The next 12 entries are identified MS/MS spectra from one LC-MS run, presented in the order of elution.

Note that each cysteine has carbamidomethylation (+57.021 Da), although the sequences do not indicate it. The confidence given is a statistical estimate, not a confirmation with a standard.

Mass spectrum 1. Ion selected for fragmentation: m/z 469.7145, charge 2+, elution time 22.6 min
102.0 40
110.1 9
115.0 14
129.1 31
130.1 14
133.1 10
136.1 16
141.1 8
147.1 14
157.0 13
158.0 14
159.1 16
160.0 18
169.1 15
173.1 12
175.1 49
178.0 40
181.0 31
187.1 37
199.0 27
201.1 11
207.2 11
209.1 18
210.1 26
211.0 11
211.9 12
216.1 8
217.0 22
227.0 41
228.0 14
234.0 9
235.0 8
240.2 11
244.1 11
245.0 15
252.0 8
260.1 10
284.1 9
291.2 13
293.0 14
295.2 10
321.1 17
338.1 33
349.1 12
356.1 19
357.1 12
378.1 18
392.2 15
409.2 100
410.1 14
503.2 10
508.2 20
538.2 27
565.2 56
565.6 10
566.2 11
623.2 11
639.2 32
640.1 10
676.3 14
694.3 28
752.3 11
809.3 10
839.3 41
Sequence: EDEGVAYR 0.99
Modifications: none; Precursor error: +0.3 ppm; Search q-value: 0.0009; Order not fixed by the main ion series: none
Peak labels:
102.0 40 a1
110.1 9 none
115.0 14 none
129.1 31 none
130.1 14 none
133.1 10 none
136.1 16 immonium Y
141.1 8 none
147.1 14 none
157.0 13 y1-H2O
158.0 14 none
159.1 16 none
160.0 18 none
169.1 15 none
173.1 12 none
175.1 49 y1
178.0 40 none
181.0 31 none
187.1 37 none
199.0 27 none
201.1 11 none
207.2 11 none
209.1 18 none
210.1 26 none
211.0 11 none
211.9 12 none
216.1 8 none
217.0 22 a2
227.0 41 b2-H2O
228.0 14 none
234.0 9 none
235.0 8 none
240.2 11 none
244.1 11 none
245.0 15 b2
252.0 8 none
260.1 10 none
284.1 9 none
291.2 13 none
293.0 14 none
295.2 10 none
321.1 17 y2-NH3
338.1 33 y2
349.1 12 none
356.1 19 b3-H2O
357.1 12 none
378.1 18 none
392.2 15 y3-NH3
409.2 100 y3
410.1 14 y3 M+1
503.2 10 none
508.2 20 y4
538.2 27 none
565.2 56 y5
565.6 10 none
566.2 11 none
623.2 11 none
639.2 32 none
640.1 10 none
676.3 14 y6-H2O
694.3 28 y6
752.3 11 none
809.3 10 y7
839.3 41 none

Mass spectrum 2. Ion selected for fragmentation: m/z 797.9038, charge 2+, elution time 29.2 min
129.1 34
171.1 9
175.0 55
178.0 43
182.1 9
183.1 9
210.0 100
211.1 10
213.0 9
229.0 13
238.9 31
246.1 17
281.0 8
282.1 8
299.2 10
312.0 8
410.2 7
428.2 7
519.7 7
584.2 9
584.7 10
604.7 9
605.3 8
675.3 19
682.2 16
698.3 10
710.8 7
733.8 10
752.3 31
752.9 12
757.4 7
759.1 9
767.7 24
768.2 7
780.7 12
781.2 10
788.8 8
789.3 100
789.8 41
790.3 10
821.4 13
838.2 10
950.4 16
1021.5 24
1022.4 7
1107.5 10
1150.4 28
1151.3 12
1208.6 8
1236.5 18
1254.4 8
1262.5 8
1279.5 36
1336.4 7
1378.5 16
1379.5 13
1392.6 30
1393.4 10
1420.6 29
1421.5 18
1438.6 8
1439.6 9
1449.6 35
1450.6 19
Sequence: KAVEEAERCYLAR 0.99
Modifications: only the fixed ones; Precursor error: -0.2 ppm; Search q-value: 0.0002; Order not fixed by the main ion series: A6-E7, C9-Y10
Peak labels:
129.1 34 none
171.1 9 none
175.0 55 y1
178.0 43 none
182.1 9 b2-H2O
183.1 9 b2-NH3
210.0 100 none
211.1 10 none
213.0 9 none
229.0 13 y2-NH3
238.9 31 none
246.1 17 y2
281.0 8 none
282.1 8 none
299.2 10 b3
312.0 8 none
410.2 7 b4-H2O
428.2 7 b4
519.7 7 y8++
584.2 9 none
584.7 10 y9++
604.7 9 none
605.3 8 none
675.3 19 b11++
682.2 16 y5
698.3 10 y11++
710.8 7 b12++
733.8 10 y12++
752.3 31 none
752.9 12 none
757.4 7 b7
759.1 9 none
767.7 24 none
768.2 7 none
780.7 12 none
781.2 10 none
788.8 8 none
789.3 100 precursor-H2O++
789.8 41 precursor-NH3++
790.3 10 none
821.4 13 y6-NH3
838.2 10 y6
950.4 16 y7-NH3
1021.5 24 y8-NH3
1022.4 7 y8-NH3 M+1
1107.5 10 none
1150.4 28 y9-NH3
1151.3 12 y9-NH3 M+1
1208.6 8 a10
1236.5 18 b10
1254.4 8 none
1262.5 8 none
1279.5 36 y10-NH3
1336.4 7 none
1378.5 16 y11-NH3
1379.5 13 y11-NH3 M+1
1392.6 30 a12
1393.4 10 none
1420.6 29 b12
1421.5 18 b12 M+1
1438.6 8 none
1439.6 9 none
1449.6 35 y12-NH3
1450.6 19 y12-NH3 M+1

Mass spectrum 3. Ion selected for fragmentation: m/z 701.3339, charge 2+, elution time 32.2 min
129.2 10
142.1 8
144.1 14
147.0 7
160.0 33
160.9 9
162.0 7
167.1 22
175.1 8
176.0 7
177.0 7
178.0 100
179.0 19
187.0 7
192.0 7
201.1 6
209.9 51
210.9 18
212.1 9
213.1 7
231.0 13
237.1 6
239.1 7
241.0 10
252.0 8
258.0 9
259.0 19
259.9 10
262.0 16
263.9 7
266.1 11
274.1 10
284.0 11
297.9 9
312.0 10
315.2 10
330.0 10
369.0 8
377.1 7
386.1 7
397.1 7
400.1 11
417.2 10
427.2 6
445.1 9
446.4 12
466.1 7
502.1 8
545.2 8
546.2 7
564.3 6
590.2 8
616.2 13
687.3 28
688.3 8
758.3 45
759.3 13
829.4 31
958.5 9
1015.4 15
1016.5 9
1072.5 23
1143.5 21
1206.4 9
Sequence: EEAGGEAAAAVAAER 0.99
Modifications: none; Precursor error: +0.0 ppm; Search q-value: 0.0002; Order not fixed by the main ion series: V11-E14
Peak labels:
129.2 10 none
142.1 8 none
144.1 14 none
147.0 7 none
160.0 33 none
160.9 9 none
162.0 7 none
167.1 22 none
175.1 8 y1
176.0 7 none
177.0 7 none
178.0 100 none
179.0 19 none
187.0 7 none
192.0 7 none
201.1 6 none
209.9 51 none
210.9 18 none
212.1 9 none
213.1 7 none
231.0 13 a2
237.1 6 none
239.1 7 none
241.0 10 b2-H2O
252.0 8 none
258.0 9 none
259.0 19 b2
259.9 10 none
262.0 16 none
263.9 7 none
266.1 11 none
274.1 10 none
284.0 11 none
297.9 9 none
312.0 10 b3-H2O
315.2 10 none
330.0 10 b3
369.0 8 b4-H2O
377.1 7 none
386.1 7 none
397.1 7 none
400.1 11 none
417.2 10 none
427.2 6 b5-NH3
445.1 9 none
446.4 12 none
466.1 7 none
502.1 8 none
545.2 8 y5
546.2 7 none
564.3 6 none
590.2 8 none
616.2 13 y6
687.3 28 y7
688.3 8 y7 M+1
758.3 45 y8
759.3 13 y8 M+1
829.4 31 y9
958.5 9 y10
1015.4 15 y11
1016.5 9 y11 M+1
1072.5 23 y12
1143.5 21 y13
1206.4 9 none

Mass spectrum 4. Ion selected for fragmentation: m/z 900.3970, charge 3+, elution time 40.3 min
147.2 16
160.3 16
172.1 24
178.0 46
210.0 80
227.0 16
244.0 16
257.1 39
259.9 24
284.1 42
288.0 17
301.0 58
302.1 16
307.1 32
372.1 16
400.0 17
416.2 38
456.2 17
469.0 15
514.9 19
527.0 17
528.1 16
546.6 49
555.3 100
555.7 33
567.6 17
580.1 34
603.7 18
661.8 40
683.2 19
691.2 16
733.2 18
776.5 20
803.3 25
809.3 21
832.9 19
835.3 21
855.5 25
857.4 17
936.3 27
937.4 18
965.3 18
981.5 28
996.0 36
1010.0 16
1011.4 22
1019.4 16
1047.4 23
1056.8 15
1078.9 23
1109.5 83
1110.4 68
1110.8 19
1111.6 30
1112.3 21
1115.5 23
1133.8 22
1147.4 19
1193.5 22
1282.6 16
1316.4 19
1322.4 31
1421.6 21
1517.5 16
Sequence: NGEDQTEDM[+15.9949]ELVETRPSGDGTFQK 0.98
Modifications: oxidation on M9; Precursor error: +1.0 ppm; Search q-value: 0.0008; Order not fixed by the main ion series: N1-G2, T6-M9, E10-L11, P16-D19, G20-Q23
Peak labels:
147.2 16 y1
160.3 16 none
172.1 24 b2
178.0 46 none
210.0 80 none
227.0 16 none
244.0 16 none
257.1 39 y2-H2O
259.9 24 none
284.1 42 b3-NH3
288.0 17 none
301.0 58 b3
302.1 16 none
307.1 32 none
372.1 16 none
400.0 17 none
416.2 38 b4
456.2 17 none
469.0 15 none
514.9 19 none
527.0 17 b5-NH3
528.1 16 none
546.6 49 y10++
555.3 100 y15+++
555.7 33 none
567.6 17 none
580.1 34 y5
603.7 18 none
661.8 40 y12++
683.2 19 none
691.2 16 none
733.2 18 none
776.5 20 none
803.3 25 none
809.3 21 none
832.9 19 y15++
835.3 21 none
855.5 25 none
857.4 17 none
936.3 27 y9
937.4 18 y9 M+1
965.3 18 b17-H2O++
981.5 28 none
996.0 36 none
1010.0 16 none
1011.4 22 none
1019.4 16 none
1047.4 23 none
1056.8 15 none
1078.9 23 y19++
1109.5 83 none
1110.4 68 none
1110.8 19 none
1111.6 30 none
1112.3 21 none
1115.5 23 none
1133.8 22 none
1147.4 19 b10-H2O
1193.5 22 y11
1282.6 16 none
1316.4 19 none
1322.4 31 y12
1421.6 21 y13
1517.5 16 none

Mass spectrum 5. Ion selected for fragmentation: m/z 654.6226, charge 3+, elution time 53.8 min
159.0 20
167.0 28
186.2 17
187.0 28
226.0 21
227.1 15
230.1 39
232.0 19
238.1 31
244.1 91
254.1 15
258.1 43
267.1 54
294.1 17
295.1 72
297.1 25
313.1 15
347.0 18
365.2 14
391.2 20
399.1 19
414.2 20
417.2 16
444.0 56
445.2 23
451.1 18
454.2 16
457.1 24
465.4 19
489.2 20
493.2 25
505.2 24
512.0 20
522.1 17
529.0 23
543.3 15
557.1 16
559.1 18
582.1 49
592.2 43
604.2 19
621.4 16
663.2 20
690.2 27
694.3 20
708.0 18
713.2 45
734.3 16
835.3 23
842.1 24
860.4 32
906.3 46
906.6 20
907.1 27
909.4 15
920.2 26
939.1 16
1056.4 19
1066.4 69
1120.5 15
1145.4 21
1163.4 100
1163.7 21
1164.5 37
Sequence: FFASSCVPCADQSNFPK 0.99
Modifications: only the fixed ones; Precursor error: +0.6 ppm; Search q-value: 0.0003; Order not fixed by the main ion series: A3-V7, D11-Q12, P16-K17
Peak labels:
159.0 20 none
167.0 28 none
186.2 17 none
187.0 28 none
226.0 21 none
227.1 15 none
230.1 39 none
232.0 19 none
238.1 31 none
244.1 91 y2
254.1 15 none
258.1 43 none
267.1 54 a2
294.1 17 none
295.1 72 b2
297.1 25 none
313.1 15 none
347.0 18 none
365.2 14 none
391.2 20 y3
399.1 19 none
414.2 20 none
417.2 16 none
444.0 56 none
445.2 23 none
451.1 18 none
454.2 16 y8++
457.1 24 none
465.4 19 none
489.2 20 none
493.2 25 none
505.2 24 y4
512.0 20 none
522.1 17 b5-H2O
529.0 23 none
543.3 15 none
557.1 16 none
559.1 18 none
582.1 49 y10++
592.2 43 y5
604.2 19 none
621.4 16 none
663.2 20 none
690.2 27 none
694.3 20 none
708.0 18 none
713.2 45 none
734.3 16 none
835.3 23 y7
842.1 24 none
860.4 32 none
906.3 46 y8
906.6 20 none
907.1 27 none
909.4 15 none
920.2 26 none
939.1 16 none
1056.4 19 b9
1066.4 69 y9
1120.5 15 none
1145.4 21 none
1163.4 100 y10
1163.7 21 none
1164.5 37 none

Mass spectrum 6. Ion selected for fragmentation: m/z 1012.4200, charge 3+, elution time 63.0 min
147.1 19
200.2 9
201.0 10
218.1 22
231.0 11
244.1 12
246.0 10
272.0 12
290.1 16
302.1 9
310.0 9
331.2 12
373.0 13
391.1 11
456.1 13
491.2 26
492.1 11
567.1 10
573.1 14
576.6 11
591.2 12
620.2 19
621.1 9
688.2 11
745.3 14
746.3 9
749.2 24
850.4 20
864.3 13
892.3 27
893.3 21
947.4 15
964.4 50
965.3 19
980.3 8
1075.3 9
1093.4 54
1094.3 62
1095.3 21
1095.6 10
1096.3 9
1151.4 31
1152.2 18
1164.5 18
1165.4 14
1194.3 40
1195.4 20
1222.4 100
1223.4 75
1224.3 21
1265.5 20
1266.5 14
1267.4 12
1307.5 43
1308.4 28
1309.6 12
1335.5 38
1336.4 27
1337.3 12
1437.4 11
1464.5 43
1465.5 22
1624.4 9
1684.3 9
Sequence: CDRWSGFSDGAIECETAENTEECIAK 0.90
Modifications: only the fixed ones; Precursor error: +0.1 ppm; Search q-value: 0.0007; Order not fixed by the main ion series: C1-W4, S5-E15
Peak labels:
147.1 19 y1
200.2 9 y2-H2O
201.0 10 y2-NH3
218.1 22 y2
231.0 11 none
244.1 12 none
246.0 10 none
272.0 12 none
290.1 16 none
302.1 9 none
310.0 9 b4++
331.2 12 y3
373.0 13 none
391.1 11 none
456.1 13 none
491.2 26 y4
492.1 11 y4 M+1
567.1 10 none
573.1 14 none
576.6 11 none
591.2 12 none
620.2 19 y5 or b11++
621.1 9 none
688.2 11 b5-NH3
745.3 14 b6-NH3
746.3 9 none
749.2 24 y6
850.4 20 y7
864.3 13 none
892.3 27 b7-NH3
893.3 21 none
947.4 15 y8-NH3
964.4 50 y8
965.3 19 y8 M+1
980.3 8 none
1075.3 9 y9-H2O
1093.4 54 y9
1094.3 62 b9-NH3
1095.3 21 b9-NH3 M+1
1095.6 10 none
1096.3 9 none
1151.4 31 b10-NH3
1152.2 18 b10-NH3 M+1
1164.5 18 y10
1165.4 14 y10 M+1
1194.3 40 none
1195.4 20 none
1222.4 100 b11-NH3
1223.4 75 b11-NH3 M+1
1224.3 21 none
1265.5 20 y11
1266.5 14 y11 M+1
1267.4 12 none
1307.5 43 none
1308.4 28 none
1309.6 12 none
1335.5 38 b12-NH3
1336.4 27 b12-NH3 M+1
1337.3 12 none
1437.4 11 none
1464.5 43 none
1465.5 22 none
1624.4 9 none
1684.3 9 none

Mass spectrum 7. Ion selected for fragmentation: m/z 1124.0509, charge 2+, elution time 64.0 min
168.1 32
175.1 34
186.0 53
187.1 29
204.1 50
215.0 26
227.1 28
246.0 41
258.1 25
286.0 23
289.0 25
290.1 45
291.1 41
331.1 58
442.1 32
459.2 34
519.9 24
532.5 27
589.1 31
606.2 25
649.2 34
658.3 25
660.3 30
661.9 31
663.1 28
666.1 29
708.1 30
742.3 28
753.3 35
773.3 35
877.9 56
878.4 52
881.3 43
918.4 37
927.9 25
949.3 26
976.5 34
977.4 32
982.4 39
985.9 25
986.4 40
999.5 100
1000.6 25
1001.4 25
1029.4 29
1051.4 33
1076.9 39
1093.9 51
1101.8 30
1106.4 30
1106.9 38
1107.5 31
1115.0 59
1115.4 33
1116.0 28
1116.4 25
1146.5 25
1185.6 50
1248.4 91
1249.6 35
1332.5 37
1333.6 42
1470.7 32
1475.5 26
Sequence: FETDREHFADLLLSNHFR 0.99
Modifications: none; Precursor error: +0.2 ppm; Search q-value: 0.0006; Order not fixed by the main ion series: F1-E2, T3-D4, E6-H7, A9-D10, S14-N15, H16-F17
Peak labels:
168.1 32 none
175.1 34 y1
186.0 53 none
187.1 29 none
204.1 50 none
215.0 26 none
227.1 28 none
246.0 41 none
258.1 25 none
286.0 23 none
289.0 25 none
290.1 45 none
291.1 41 none
331.1 58 none
442.1 32 none
459.2 34 y3
519.9 24 none
532.5 27 none
589.1 31 none
606.2 25 none
649.2 34 b5
658.3 25 none
660.3 30 y5
661.9 31 none
663.1 28 none
666.1 29 none
708.1 30 none
742.3 28 none
753.3 35 none
773.3 35 y6
877.9 56 y14++
878.4 52 none
881.3 43 none
918.4 37 none
927.9 25 none
949.3 26 none
976.5 34 none
977.4 32 none
982.4 39 none
985.9 25 y16++
986.4 40 none
999.5 100 y8
1000.6 25 y8 M+1
1001.4 25 none
1029.4 29 none
1051.4 33 none
1076.9 39 none
1093.9 51 none
1101.8 30 none
1106.4 30 none
1106.9 38 none
1107.5 31 none
1115.0 59 precursor-H2O++
1115.4 33 none
1116.0 28 none
1116.4 25 none
1146.5 25 none
1185.6 50 y10
1248.4 91 b10
1249.6 35 b10 M+1
1332.5 37 y11
1333.6 42 none
1470.7 32 none
1475.5 26 none

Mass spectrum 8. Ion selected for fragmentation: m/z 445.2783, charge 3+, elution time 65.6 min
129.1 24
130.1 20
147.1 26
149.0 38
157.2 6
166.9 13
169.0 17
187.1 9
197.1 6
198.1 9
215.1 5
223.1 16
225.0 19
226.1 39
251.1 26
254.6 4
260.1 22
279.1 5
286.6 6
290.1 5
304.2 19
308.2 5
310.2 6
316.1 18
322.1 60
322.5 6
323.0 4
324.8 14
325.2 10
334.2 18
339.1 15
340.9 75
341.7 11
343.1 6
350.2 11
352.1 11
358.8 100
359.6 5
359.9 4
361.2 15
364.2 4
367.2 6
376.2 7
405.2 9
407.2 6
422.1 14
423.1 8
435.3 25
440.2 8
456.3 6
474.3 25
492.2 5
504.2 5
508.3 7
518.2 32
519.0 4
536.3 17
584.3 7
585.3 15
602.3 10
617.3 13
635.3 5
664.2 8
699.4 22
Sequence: AIHLTVPQLTLK 0.99
Modifications: none; Precursor error: +0.1 ppm; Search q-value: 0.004; Order not fixed by the main ion series: A1-H3
Peak labels:
129.1 24 y1-H2O
130.1 20 none
147.1 26 y1
149.0 38 none
157.2 6 a2
166.9 13 none
169.0 17 none
187.1 9 none
197.1 6 none
198.1 9 none
215.1 5 none
223.1 16 none
225.0 19 none
226.1 39 none
251.1 26 none
254.6 4 none
260.1 22 y2
279.1 5 none
286.6 6 none
290.1 5 none
304.2 19 b3-H2O
308.2 5 none
310.2 6 none
316.1 18 none
322.1 60 b3
322.5 6 none
323.0 4 none
324.8 14 none
325.2 10 none
334.2 18 none
339.1 15 none
340.9 75 none
341.7 11 none
343.1 6 none
350.2 11 y6++
352.1 11 none
358.8 100 none
359.6 5 none
359.9 4 none
361.2 15 y3
364.2 4 none
367.2 6 none
376.2 7 none
405.2 9 none
407.2 6 a4
422.1 14 none
423.1 8 none
435.3 25 b4
440.2 8 none
456.3 6 y4-H2O
474.3 25 y4
492.2 5 none
504.2 5 none
508.3 7 a5
518.2 32 b5-H2O
519.0 4 none
536.3 17 b5
584.3 7 y5-H2O
585.3 15 y5-NH3 or b11-H2O++
602.3 10 y5
617.3 13 b6-H2O
635.3 5 b6
664.2 8 none
699.4 22 y6

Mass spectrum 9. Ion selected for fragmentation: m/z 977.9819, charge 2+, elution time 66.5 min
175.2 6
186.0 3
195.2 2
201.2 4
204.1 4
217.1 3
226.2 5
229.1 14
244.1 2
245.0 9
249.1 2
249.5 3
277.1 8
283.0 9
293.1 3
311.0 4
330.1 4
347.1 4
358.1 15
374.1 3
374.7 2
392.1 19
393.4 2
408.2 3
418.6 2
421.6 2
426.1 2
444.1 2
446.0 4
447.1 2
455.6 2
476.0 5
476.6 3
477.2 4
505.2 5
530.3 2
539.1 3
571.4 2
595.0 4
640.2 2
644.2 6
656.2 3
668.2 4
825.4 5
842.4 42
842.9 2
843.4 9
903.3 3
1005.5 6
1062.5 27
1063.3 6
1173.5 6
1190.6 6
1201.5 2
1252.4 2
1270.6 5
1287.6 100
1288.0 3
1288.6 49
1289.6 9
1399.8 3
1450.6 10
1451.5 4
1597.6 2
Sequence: LDEFYPQGYPQSLIER 0.99
Modifications: none; Precursor error: +1.0 ppm; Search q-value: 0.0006; Order not fixed by the main ion series: L1-D2, P10-S12, L13-R16
Peak labels:
175.2 6 none
186.0 3 none
195.2 2 none
201.2 4 a2
204.1 4 none
217.1 3 none
226.2 5 none
229.1 14 b2
244.1 2 none
245.0 9 none
249.1 2 none
249.5 3 none
277.1 8 none
283.0 9 none
293.1 3 none
311.0 4 none
330.1 4 a3
347.1 4 none
358.1 15 b3
374.1 3 none
374.7 2 none
392.1 19 none
393.4 2 none
408.2 3 none
418.6 2 none
421.6 2 none
426.1 2 none
444.1 2 none
446.0 4 none
447.1 2 none
455.6 2 none
476.0 5 none
476.6 3 none
477.2 4 none
505.2 5 b4
530.3 2 y4
539.1 3 none
571.4 2 none
595.0 4 none
640.2 2 a5
644.2 6 none
656.2 3 none
668.2 4 b5
825.4 5 y7-NH3
842.4 42 y7
842.9 2 none
843.4 9 none
903.3 3 none
1005.5 6 y8
1062.5 27 y9
1063.3 6 none
1173.5 6 y10-NH3
1190.6 6 y10
1201.5 2 none
1252.4 2 none
1270.6 5 y11-NH3
1287.6 100 y11
1288.0 3 none
1288.6 49 none
1289.6 9 none
1399.8 3 none
1450.6 10 y12
1451.5 4 y12 M+1
1597.6 2 none

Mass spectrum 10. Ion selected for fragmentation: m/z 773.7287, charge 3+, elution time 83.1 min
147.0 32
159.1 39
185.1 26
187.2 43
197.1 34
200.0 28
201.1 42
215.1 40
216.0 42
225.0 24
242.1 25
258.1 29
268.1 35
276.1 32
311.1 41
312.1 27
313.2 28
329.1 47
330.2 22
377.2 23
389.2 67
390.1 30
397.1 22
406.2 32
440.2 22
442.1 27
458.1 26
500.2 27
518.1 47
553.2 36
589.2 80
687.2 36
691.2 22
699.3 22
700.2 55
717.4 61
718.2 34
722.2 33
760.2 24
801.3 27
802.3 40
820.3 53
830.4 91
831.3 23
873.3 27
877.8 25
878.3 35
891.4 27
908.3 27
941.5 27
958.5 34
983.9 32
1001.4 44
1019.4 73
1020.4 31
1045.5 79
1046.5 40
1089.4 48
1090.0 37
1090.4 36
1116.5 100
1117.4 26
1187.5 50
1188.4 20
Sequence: LTAEFEEAQLAASQLQAELEK 0.99
Modifications: none; Precursor error: +0.0 ppm; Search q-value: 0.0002; Order not fixed by the main ion series: L1-T2, A3-E6
Peak labels:
147.0 32 y1
159.1 39 none
185.1 26 none
187.2 43 a2
197.1 34 b2-H2O
200.0 28 none
201.1 42 none
215.1 40 b2
216.0 42 none
225.0 24 none
242.1 25 none
258.1 29 a3 or y2-H2O
268.1 35 b3-H2O
276.1 32 y2
311.1 41 none
312.1 27 none
313.2 28 none
329.1 47 none
330.2 22 none
377.2 23 none
389.2 67 y3
390.1 30 none
397.1 22 b4-H2O
406.2 32 none
440.2 22 none
442.1 27 none
458.1 26 none
500.2 27 y4-H2O
518.1 47 y4
553.2 36 none
589.2 80 y5
687.2 36 none
691.2 22 b6
699.3 22 y6-H2O
700.2 55 none
717.4 61 y6
718.2 34 y6 M+1
722.2 33 none
760.2 24 none
801.3 27 none
802.3 40 b15++ or b7-H2O
820.3 53 b7
830.4 91 y7
831.3 23 y7 M+1
873.3 27 b8-H2O
877.8 25 none
878.3 35 none
891.4 27 b8
908.3 27 none
941.5 27 y8-NH3
958.5 34 y8
983.9 32 none
1001.4 44 b9-H2O
1019.4 73 b9
1020.4 31 b9 M+1
1045.5 79 y9
1046.5 40 y9 M+1
1089.4 48 none
1090.0 37 none
1090.4 36 none
1116.5 100 y10
1117.4 26 y10 M+1
1187.5 50 y11
1188.4 20 y11 M+1

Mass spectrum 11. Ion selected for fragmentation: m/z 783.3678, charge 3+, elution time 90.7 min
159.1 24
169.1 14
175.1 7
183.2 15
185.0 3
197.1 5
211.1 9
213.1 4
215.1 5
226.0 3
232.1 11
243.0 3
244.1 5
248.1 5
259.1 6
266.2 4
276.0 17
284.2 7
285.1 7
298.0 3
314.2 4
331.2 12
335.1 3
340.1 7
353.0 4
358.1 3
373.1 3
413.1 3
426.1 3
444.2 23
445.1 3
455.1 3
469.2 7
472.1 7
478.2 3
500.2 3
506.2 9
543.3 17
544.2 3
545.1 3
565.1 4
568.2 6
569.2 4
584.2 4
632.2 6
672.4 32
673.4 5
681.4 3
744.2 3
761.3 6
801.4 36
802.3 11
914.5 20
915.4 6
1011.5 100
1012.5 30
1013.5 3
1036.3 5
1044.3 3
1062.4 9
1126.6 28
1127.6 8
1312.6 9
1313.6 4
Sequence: DCPVSSFNEWDPLEEVIVGR 0.99
Modifications: only the fixed ones; Precursor error: +1.1 ppm; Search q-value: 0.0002; Order not fixed by the main ion series: D1-C2, S5-E9, V16-I17
Peak labels:
159.1 24 immonium W
169.1 14 none
175.1 7 y1
183.2 15 none
185.0 3 none
197.1 5 none
211.1 9 none
213.1 4 none
215.1 5 y2-NH3
226.0 3 none
232.1 11 y2
243.0 3 none
244.1 5 none
248.1 5 a2
259.1 6 none
266.2 4 none
276.0 17 b2
284.2 7 none
285.1 7 none
298.0 3 none
314.2 4 y3-NH3
331.2 12 y3
335.1 3 none
340.1 7 none
353.0 4 none
358.1 3 none
373.1 3 b3
413.1 3 none
426.1 3 none
444.2 23 y4 or a4
445.1 3 none
455.1 3 none
469.2 7 none
472.1 7 b4
478.2 3 none
500.2 3 none
506.2 9 y9++
543.3 17 y5
544.2 3 y5 M+1
545.1 3 none
565.1 4 none
568.2 6 none
569.2 4 none
584.2 4 none
632.2 6 none
672.4 32 y6
673.4 5 y6 M+1
681.4 3 none
744.2 3 none
761.3 6 none
801.4 36 y7
802.3 11 y7 M+1
914.5 20 y8
915.4 6 y8 M+1
1011.5 100 y9
1012.5 30 y9 M+1
1013.5 3 none
1036.3 5 b9
1044.3 3 none
1062.4 9 none
1126.6 28 y10
1127.6 8 y10 M+1
1312.6 9 y11
1313.6 4 y11 M+1

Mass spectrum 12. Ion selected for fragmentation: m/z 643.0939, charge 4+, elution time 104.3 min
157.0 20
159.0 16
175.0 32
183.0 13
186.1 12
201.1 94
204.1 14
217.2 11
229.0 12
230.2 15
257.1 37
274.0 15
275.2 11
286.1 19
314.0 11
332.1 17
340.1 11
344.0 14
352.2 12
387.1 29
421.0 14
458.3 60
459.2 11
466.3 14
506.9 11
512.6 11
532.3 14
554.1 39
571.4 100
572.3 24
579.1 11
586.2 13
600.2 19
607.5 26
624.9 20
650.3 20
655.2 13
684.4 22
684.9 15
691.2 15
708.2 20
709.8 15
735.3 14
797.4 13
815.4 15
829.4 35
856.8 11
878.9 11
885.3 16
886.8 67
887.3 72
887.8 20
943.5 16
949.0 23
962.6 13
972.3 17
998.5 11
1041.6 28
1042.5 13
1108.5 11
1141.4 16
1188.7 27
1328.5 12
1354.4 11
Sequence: DIEDSIKGELSGHFEDLLLAIVR 0.99
Modifications: none; Precursor error: +1.2 ppm; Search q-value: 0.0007; Order not fixed by the main ion series: D1-I2, E3-I6, K7-L10, S11-H13
Peak labels:
157.0 20 y1-H2O
159.0 16 none
175.0 32 y1
183.0 13 none
186.1 12 none
201.1 94 a2
204.1 14 none
217.2 11 none
229.0 12 b2
230.2 15 none
257.1 37 y2-NH3
274.0 15 y2
275.2 11 none
286.1 19 none
314.0 11 none
332.1 17 none
340.1 11 b3-H2O
344.0 14 none
352.2 12 none
387.1 29 y3
421.0 14 none
458.3 60 y4
459.2 11 y4 M+1
466.3 14 none
506.9 11 none
512.6 11 none
532.3 14 none
554.1 39 none
571.4 100 y5
572.3 24 y5 M+1
579.1 11 none
586.2 13 none
600.2 19 none
607.5 26 none
624.9 20 none
650.3 20 none
655.2 13 b6-H2O
684.4 22 y6
684.9 15 none
691.2 15 b13++
708.2 20 none
709.8 15 none
735.3 14 y13++
797.4 13 y7
815.4 15 none
829.4 35 b15++
856.8 11 none
878.9 11 none
885.3 16 none
886.8 67 none
887.3 72 b16++
887.8 20 none
943.5 16 b17++
949.0 23 y17++
962.6 13 none
972.3 17 none
998.5 11 none
1041.6 28 y9
1042.5 13 y9 M+1
1108.5 11 none
1141.4 16 none
1188.7 27 y10
1328.5 12 none
1354.4 11 none

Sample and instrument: enzyme=trypsin. Fragmentation type: HCD. Low-resolution MS/MS; allow 0.5 m/z on fragment masses.